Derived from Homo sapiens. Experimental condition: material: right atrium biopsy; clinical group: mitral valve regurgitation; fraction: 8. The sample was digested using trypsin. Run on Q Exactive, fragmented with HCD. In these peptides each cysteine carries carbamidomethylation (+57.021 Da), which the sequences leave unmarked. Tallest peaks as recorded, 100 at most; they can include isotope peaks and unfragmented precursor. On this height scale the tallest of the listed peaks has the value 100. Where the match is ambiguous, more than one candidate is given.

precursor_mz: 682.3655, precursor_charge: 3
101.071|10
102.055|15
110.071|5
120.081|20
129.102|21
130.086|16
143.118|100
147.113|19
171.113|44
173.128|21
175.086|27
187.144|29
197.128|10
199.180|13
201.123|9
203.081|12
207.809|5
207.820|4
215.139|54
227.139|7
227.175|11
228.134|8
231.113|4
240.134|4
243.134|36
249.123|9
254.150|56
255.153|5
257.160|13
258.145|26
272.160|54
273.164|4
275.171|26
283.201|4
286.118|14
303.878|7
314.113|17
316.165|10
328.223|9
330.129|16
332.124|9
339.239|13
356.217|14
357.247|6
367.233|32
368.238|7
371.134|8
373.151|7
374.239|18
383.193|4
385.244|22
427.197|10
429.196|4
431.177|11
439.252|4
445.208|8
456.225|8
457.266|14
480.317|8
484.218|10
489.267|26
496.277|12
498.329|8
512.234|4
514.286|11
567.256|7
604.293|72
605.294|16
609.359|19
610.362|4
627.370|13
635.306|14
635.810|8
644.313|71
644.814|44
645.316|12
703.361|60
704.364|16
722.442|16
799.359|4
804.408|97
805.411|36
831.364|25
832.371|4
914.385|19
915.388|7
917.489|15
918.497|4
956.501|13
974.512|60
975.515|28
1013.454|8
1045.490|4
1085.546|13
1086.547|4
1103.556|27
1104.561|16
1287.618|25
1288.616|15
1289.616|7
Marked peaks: imm Q at 101.07; imm E at 102.06; y1-H2O at 129.10; y1-NH3 at 130.09; a2 at 143.12; y1 at 147.11; b2 at 171.11; int. TV-CO at 173.13; int. LT-CO at 187.14; int. LT-H2O at 197.13; int. LI-CO at 199.18; int. TV at 201.12; int. LT at 215.14; int. LI at 227.18; int. VQ at 228.13; int. IE at 243.13; b3-H2O at 254.15; b3-H2O+i at 255.15; y2-H2O at 257.16; y2-NH3 at 258.15; b3 at 272.16; b3+i at 273.16; y2 at 275.17; int. W[+15.9949]E-H2O at 314.11; int. LW[+15.9949] at 316.17; int. LTL at 328.22; int. VDD at 330.13; int. W[+15.9949]E at 332.12; int. LIE at 356.22; a4 at 357.25; b4-H2O at 367.23; b4-H2O+i at 368.24; y3 at 374.24; b4 at 385.24; int. ELW[+15.9949]-H2O at 427.20; int. VDDV at 429.20; int. TVDD at 431.18; int. ELW[+15.9949] at 445.21; int. TLIE at 457.27; b5-H2O at 480.32; y4 at 489.27; b5 at 498.33; y5 at 604.29; y5+i at 605.29; b6-H2O at 609.36; b6-H2O+i at 610.36; b6 at 627.37; y11-H2O²⁺ at 644.31; y11-H2O²⁺+i at 644.81; y11-H2O²⁺+2i at 645.32; y6 at 703.36; y6+i at 704.36; b7-H2O at 722.44; y7 at 804.41; y7+i at 805.41; y8 at 917.49; y8+i at 918.50; y9-H2O at 956.50; y9 at 974.51; y9+i at 975.52; y10-H2O at 1085.55; y10-H2O+i at 1086.55; y10 at 1103.56; y10+i at 1104.56; y11-H2O at 1287.62; y11-H2O+i at 1288.62; y11-H2O+2i at 1289.62
Call: GLTLIELW[+15.9949]EGLTVDDVQK (90%)
Calculated mass: 2044.0728 Da
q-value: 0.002
Precursor neutral mass: 2044.075 Da